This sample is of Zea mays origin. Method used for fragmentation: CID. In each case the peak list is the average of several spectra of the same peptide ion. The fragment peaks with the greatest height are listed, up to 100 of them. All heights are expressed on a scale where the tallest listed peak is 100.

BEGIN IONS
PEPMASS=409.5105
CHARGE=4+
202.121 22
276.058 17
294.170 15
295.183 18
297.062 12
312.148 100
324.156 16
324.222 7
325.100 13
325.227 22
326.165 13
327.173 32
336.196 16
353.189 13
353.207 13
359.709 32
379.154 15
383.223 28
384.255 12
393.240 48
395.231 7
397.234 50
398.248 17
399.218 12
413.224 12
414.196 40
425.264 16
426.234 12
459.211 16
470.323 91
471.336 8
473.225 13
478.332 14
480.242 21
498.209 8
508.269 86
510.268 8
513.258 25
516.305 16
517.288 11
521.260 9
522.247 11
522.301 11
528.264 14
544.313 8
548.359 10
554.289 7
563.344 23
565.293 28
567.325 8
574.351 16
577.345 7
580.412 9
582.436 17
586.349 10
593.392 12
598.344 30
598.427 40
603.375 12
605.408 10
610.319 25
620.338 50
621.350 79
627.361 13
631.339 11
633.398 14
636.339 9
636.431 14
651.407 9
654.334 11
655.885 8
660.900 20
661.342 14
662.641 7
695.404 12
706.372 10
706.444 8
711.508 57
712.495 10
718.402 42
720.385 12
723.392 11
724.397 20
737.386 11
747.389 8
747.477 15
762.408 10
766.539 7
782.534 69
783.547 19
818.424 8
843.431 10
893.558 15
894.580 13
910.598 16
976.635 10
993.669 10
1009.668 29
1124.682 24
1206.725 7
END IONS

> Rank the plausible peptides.
VSKPVDVQALKPLLK (confidence 99%)

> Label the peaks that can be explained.
312.148 (int(PVD)), 324.222 (int(PLL)), 395.231 (b4-NH3), 414.196 (int(DVQA)), 470.323 (y4), 574.351 (b11-H2O^2), 598.427 (y5), 603.375 (y11-H2O^2), 610.319 (int(PVDVQA)), 660.900 (y12^2), 711.508 (y6), 782.534 (y7), 783.547 (y7 13C), 893.558 (y8-NH3), 910.598 (y8), 1009.668 (y9), 1124.682 (y10), 1206.725 (y11-NH3)

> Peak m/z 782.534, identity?
mz=782.534; ion=y7; description=the last 7 residues (ALKPLLK), charge 1+

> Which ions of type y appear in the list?
y4, y5, y6, y7, y8, y9, y10 and y12.